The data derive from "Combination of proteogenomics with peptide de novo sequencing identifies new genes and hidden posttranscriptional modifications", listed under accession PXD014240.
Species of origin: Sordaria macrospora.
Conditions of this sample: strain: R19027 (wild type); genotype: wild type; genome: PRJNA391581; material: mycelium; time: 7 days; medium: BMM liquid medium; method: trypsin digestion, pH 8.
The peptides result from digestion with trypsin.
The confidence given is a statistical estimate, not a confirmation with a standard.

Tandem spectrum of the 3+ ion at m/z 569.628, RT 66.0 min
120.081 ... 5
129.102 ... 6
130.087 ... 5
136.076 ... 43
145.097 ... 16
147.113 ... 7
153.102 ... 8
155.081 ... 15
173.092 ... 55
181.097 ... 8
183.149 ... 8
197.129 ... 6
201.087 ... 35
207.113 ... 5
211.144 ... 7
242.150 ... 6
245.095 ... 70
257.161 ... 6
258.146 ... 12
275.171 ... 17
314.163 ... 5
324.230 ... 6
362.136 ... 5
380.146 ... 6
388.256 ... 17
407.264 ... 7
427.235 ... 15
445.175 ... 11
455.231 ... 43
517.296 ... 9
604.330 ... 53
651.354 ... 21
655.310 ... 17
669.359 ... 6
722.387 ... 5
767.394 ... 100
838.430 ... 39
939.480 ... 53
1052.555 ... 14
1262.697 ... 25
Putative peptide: AEPM(+15.99)PLITAYSEIQK
Reliability: almost certain
Not ruled out: none found
PTMs: oxidation on M4
Monoisotopic mass: 1705.8597 Da
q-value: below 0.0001
Protein's organism: Sordaria macrospora
Residues whose order the peaks leave open: A1-E2, P3-M4, P5-L6
Labelled peaks: y1-H2O = 129.10, y1-NH3 = 130.09, Y immonium = 136.08, y1 = 147.11, a2 = 173.09, internal-PL-CO = 183.15, b2 = 201.09, internal-PL = 211.14, internal-IQ = 242.15, internal-PM(+15.99) = 245.10, y2-H2O = 257.16, y2-NH3 = 258.15, y2 = 275.17, internal-PLI = 324.23, internal-YSE-H2O = 362.14, internal-YSE = 380.15, y3 = 388.26, b4 = 445.18, internal-PM(+15.99)PL = 455.23, y4 = 517.30, y5 = 604.33, b6 = 655.31, internal-PM(+15.99)PLIT = 669.36, y6 = 767.39, y7 = 838.43, y8 = 939.48, y9 = 1052.56, y11 = 1262.70